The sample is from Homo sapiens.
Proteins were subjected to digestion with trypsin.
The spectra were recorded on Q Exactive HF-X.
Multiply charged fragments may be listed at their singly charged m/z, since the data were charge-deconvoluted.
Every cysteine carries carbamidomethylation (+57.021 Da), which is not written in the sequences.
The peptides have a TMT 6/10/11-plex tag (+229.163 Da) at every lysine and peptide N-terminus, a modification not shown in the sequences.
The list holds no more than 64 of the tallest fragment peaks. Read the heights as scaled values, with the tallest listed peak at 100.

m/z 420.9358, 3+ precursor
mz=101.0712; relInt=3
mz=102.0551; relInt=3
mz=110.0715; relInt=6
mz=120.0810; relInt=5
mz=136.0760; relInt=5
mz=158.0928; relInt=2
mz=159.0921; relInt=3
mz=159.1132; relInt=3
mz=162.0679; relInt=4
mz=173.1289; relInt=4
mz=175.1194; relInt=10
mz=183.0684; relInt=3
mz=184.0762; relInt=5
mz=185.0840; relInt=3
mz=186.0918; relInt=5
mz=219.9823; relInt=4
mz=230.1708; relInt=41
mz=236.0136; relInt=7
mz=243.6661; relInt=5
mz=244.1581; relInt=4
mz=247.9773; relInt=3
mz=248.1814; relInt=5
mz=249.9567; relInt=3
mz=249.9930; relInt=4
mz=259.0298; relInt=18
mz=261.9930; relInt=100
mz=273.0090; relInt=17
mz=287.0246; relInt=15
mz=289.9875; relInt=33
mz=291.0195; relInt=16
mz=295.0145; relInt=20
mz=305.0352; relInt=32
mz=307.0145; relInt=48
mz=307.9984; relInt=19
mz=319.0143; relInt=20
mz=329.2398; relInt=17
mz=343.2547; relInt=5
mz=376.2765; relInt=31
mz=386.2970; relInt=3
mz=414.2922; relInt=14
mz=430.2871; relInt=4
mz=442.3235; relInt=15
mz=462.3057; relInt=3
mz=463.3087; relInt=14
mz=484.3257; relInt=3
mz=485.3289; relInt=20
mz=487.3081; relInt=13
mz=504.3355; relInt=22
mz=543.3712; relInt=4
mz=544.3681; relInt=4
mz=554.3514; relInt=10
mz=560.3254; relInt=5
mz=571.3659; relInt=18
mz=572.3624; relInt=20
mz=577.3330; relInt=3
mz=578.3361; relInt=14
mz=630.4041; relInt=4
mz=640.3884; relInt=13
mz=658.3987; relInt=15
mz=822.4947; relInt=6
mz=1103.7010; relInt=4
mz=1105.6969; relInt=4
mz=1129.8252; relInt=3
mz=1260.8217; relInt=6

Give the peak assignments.
whole tag 230.1708, y1 376.2765, y2 504.3355, b3 571.3659, b1 329.2398, b2 442.3235, b4 658.3987, b4-H2O 640.3884, y2-NH3 487.3081, a3 543.3712, y2-NH3++ 244.1581, a4 630.4041, immonium E 102.0551, immonium Q 101.0712

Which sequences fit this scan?
VLESVQK
Conf.: very strong, 98%
Lower-ranked matches: n/a